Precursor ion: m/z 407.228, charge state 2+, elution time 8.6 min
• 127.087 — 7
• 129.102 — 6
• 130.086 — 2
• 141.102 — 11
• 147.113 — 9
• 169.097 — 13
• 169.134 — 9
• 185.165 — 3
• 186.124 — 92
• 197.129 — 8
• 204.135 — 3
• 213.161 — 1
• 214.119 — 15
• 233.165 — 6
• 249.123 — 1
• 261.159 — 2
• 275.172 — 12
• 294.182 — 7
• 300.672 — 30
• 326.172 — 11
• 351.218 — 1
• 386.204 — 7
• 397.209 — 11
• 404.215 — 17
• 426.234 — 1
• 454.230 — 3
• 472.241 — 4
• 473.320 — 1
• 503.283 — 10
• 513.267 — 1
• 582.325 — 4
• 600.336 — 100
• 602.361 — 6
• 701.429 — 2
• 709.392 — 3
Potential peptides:
  NVPVEAGK (0.99)
Share of listed intensity explained: 83%; Backbone bonds with an ion: 6 of 7; Observed mass: 812.441 Da; Stretches of unproven order: N1-V2
Peak annotations: 129.10 = y1-H2O, 130.09 = y1-NH3, 147.11 = y1, 169.13 = int VP-CO, 186.12 = a2, 197.13 = int VP, 204.14 = y2, 214.12 = b2, 275.17 = y3, 300.67 = y6++, 326.17 = int PVE, 386.20 = y4-H2O, 397.21 = int PVEA, 404.22 = y4, 454.23 = int PVEAG, 503.28 = y5, 582.33 = y6-H2O, 600.34 = y6

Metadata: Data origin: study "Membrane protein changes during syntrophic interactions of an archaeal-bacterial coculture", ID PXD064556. The study covers Nitratidesulfovibrio vulgaris str. Hildenborough and Methanococcus maripaludis S2. Sample details: treatment: monoculture; material: whole cells; medium: CCMA medium, anaerobic, 37 °C; time: stationary phase. Protease for the digest: trypsin. Spectra were acquired by HCD fragmentation; the instrument was Orbitrap Exploris 480.